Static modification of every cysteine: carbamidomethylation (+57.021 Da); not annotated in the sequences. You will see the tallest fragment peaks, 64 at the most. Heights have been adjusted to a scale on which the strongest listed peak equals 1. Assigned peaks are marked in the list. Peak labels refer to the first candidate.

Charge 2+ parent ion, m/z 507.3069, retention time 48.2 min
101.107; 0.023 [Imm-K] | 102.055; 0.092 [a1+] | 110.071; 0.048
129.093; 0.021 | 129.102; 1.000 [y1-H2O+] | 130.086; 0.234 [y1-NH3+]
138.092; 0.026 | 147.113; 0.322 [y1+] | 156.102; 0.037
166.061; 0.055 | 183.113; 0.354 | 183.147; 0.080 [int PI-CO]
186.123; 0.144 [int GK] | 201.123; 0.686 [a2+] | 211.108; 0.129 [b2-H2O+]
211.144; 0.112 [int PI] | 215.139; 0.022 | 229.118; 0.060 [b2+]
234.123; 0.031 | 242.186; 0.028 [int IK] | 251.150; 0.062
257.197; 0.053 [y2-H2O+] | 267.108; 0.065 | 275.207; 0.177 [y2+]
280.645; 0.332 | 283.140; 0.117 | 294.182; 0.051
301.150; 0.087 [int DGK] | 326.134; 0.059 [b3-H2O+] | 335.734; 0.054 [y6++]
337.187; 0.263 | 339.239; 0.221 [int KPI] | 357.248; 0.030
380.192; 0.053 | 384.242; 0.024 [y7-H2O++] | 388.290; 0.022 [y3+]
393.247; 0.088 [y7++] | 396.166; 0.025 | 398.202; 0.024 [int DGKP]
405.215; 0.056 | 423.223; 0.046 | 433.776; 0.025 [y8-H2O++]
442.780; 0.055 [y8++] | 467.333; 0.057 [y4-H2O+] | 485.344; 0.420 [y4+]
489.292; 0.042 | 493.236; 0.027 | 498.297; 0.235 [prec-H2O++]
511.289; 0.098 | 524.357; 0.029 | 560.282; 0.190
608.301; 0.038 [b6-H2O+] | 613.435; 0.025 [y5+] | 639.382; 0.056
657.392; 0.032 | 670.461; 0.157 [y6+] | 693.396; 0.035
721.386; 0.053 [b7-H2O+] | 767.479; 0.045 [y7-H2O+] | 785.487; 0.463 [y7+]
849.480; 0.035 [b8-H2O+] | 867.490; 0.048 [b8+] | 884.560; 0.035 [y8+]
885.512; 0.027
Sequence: EVDGKPIKK
Estimated confidence: fairly high, 90%
Not ruled out: none found
Molecular formula: C45H80N12O14; Intensity explained: 71%; Backbone bonds with an ion: 8 of 8; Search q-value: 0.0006; Precursor neutral mass: 1012.599 Da; Termini: one end was not made by the enzyme

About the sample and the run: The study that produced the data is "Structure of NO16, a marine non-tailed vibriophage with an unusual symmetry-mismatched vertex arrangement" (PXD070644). The study's record names Vibrio anguillarum and Elsinorevirus NO16. Sample conditions: strain: NO16; material: purified virions; extract: S-Trap trypsin digestion; genome: MH730557. Protease for the digest: trypsin. Acquisition details: instrument Orbitrap Exploris 240, fragmentation HCD.